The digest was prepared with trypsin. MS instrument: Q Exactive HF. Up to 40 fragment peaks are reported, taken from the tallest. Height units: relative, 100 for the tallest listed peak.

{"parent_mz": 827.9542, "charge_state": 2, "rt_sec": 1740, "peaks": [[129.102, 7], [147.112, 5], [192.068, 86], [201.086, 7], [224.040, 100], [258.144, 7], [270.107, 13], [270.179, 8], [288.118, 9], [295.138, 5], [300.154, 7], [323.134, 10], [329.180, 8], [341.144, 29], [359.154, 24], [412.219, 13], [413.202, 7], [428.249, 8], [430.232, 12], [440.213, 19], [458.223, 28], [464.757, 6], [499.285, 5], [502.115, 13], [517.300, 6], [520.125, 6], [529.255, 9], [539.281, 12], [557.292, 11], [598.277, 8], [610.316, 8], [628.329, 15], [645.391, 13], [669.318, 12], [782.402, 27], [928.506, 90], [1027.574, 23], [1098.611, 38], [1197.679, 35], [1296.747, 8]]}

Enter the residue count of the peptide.
The peptide is 17 residues long.

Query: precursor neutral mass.
1653.894 Da, found by subtracting 1.00728 from the m/z and multiplying the difference by 2.

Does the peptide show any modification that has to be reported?
None to report.

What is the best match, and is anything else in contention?
EASAVVAVPADKADALK
Certainty: very strong, 99%
Other possibilities: -

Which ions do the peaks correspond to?
928.506	y9
1098.611	y11
1197.679	y12
341.144	b4-H2O
458.223	b5
359.154	b4
1027.574	y10
440.213	b5-H2O
628.329	b7
645.391	y6
412.219	internal-PADK
270.107	b3-H2O
539.281	b6-H2O
557.292	b6
288.118	b3
610.316	b7-H2O
598.277	internal-PADKAD
270.179	internal-AVV
329.180	internal-ASAV
1296.747	y13
428.249	y4-H2O
258.144	internal-SAV
300.154	internal-DAL
129.102	y1-H2O
201.086	b2
464.757	y9++
517.300	y5
499.285	y5-H2O
147.112	y1

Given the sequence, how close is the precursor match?
+0.1 ppm, based on a calculated m/z of 827.9542.